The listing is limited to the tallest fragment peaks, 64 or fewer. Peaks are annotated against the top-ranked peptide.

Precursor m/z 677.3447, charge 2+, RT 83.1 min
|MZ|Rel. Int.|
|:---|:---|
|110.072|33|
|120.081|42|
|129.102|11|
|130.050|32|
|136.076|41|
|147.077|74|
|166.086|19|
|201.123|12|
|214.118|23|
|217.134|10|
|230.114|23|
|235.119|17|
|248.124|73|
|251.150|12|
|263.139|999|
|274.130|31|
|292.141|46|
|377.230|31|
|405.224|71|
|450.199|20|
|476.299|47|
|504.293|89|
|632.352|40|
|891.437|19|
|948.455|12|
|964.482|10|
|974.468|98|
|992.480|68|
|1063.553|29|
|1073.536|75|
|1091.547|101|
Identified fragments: 166.086 is y1 +F; 263.139 is y2 +P; 292.141 is b3 +GPH; 405.224 is b4 +L; 504.293 is b5 +V; 632.352 is b6 +Q; 891.437 is b9 +SDG; 992.480 is b10 +T; 1091.547 is b11 +V; 274.130 is b3-H2O; 974.468 is b10-H2O; 1073.536 is b11-H2O; 377.230 is a4; 476.299 is a5; 964.482 is a10; 1063.553 is a11; 201.123 is int(TV); 235.119 is int(PH); 251.150 is int(HL); 110.072 is imm(H); 120.081 is imm(F)
Possible identities: {"GPHLVQSDGTVPF": "99%"}
PTMs: none | Monoisotopic mass: 1352.6725 Da | Mass error: +1.8 ppm | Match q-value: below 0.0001 | Protein match: Protein ERGIC-53 (LMAN1, P49257) | Position in protein: 54-66 | Species: Homo sapiens | Termini: one end was not made by the enzyme

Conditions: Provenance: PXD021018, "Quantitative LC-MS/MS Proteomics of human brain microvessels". The sample material stems from Homo sapiens. Sample conditions: material: brain microvessels; extract: tryptic peptides (FASP). Protease: trypsin. Tandem mass spectra were obtained on Q Exactive HF by means of HCD fragmentation.